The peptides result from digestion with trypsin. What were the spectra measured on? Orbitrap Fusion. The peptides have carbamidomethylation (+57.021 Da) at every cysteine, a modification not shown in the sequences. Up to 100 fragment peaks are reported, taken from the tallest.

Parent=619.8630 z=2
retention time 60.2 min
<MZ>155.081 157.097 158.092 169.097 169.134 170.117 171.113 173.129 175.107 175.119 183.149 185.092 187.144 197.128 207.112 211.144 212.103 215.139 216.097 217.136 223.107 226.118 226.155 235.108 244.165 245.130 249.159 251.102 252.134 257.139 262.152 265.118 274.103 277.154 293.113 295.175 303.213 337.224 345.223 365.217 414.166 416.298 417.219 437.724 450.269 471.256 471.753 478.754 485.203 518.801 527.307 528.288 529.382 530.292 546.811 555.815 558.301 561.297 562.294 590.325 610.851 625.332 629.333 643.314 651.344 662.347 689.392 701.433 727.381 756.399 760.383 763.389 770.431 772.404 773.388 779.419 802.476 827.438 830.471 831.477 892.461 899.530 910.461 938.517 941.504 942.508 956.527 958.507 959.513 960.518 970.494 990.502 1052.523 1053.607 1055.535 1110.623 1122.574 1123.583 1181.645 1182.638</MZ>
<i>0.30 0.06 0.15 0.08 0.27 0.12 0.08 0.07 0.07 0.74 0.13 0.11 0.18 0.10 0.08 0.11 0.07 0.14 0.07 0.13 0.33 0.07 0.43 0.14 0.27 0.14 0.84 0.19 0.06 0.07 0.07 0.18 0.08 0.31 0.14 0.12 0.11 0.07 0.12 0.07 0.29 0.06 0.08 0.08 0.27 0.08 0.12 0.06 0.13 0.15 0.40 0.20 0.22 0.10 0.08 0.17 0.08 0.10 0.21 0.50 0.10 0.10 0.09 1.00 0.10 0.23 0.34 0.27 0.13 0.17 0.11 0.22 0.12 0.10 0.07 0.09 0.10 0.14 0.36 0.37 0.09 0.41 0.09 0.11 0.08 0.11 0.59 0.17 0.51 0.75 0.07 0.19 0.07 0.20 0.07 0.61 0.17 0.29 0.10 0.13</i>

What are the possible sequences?
KGPGPLVSQLSR
Estimated confidence: 99%

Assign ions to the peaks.
| m/z | ion |
|---|---|
| 158.092 | y1-NH3 |
| 169.097 | b2-NH3 |
| 175.119 | y1 |
| 212.103 | internal-GPG |
| 252.134 | internal-PGP |
| 262.152 | y2 |
| 365.217 | internal-PGPL |
| 450.269 | y8++ |
| 518.801 | y10-NH3++ |
| 527.307 | y10++ |
| 546.811 | y11-H2O++ |
| 555.815 | y11++ |
| 590.325 | y5 |
| 610.851 | precursor-H2O++ |
| 689.392 | y6 |
| 802.476 | y7 |
| 899.530 | y8 |
| 1053.607 | y10 |
| 1110.623 | y11 |
Probably mixed in: IYEEGDLIKR, 2+, precursor 618.33. Ions: b2 277.154, y2 303.213, y3 416.298, y4 529.382, y6 701.433, y7 830.471, y8 959.513, y9 1122.574